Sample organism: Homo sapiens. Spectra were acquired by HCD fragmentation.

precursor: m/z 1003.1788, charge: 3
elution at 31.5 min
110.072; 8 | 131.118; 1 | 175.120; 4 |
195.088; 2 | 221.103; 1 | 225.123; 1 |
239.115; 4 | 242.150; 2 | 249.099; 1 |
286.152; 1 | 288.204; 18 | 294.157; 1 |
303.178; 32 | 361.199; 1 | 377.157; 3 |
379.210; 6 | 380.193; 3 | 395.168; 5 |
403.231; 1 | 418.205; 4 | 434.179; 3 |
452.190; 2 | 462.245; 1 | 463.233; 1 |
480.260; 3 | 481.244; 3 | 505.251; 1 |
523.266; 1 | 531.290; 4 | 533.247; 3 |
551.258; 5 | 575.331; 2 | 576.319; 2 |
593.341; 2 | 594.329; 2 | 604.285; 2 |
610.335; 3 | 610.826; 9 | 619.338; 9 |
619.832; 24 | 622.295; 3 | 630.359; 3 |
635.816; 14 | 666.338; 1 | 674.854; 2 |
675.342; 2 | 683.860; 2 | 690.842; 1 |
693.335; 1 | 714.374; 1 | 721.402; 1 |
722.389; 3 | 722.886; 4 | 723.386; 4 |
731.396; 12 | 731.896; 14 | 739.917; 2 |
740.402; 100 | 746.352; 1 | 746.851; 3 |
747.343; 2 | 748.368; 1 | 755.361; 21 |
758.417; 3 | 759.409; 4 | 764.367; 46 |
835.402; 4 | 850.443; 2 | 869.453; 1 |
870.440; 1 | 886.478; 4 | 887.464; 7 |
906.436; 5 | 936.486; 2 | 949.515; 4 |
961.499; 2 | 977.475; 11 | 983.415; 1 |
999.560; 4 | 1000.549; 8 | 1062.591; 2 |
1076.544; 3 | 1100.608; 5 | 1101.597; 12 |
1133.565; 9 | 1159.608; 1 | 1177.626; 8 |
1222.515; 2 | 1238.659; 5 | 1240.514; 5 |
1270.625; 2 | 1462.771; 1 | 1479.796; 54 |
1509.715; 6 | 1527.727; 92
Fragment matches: 175.120 = y1 | 303.178 = y2 | 418.205 = y3 | 531.290 = y4 | 630.359 = y5 | 758.417 = y6 | 887.464 = y7 | 1000.549 = y8 | 1101.597 = y9 | 1238.659 = y10 | 619.832 = y10^2 | 683.860 = y11^2 | 1479.796 = y12 | 740.402 = y12^2 | 286.152 = y2-17 | 869.453 = y7-18 | 870.440 = y7-17 | 610.826 = y10-18^2 | 674.854 = y11-18^2 | 675.342 = y11-17^2 | 1462.771 = y12-17 | 731.396 = y12-18^2 | 221.103 = internal HT-18 | 239.115 = internal HT | 242.150 = internal LQ | 379.210 = internal LQH | 480.260 = internal LQHT | 481.244 = internal HTLQ[Deamidated] | 110.072 = imm. H | 731.896 = y12-18^2 13C
Rank 1: AQELRQSC[Carbamidomethyl]ATVQRLQHTLQ[Deamidated]QVLDQR, probability 50%; alternatively AQELRQSC[Carbamidomethyl]ATVQRLQHTLQQ[Deamidated]VLDQR, probability 30%; alternatively AQELRQSC[Carbamidomethyl]ATVQRLQ[Deamidated]HTLQQVLDQR, probability 5%
Same sequence; the site is what is uncertain.
Protein match: DNA fragmentation factor subunit alpha (DFFA, O00273)
Location: 158-182
Organism: Homo sapiens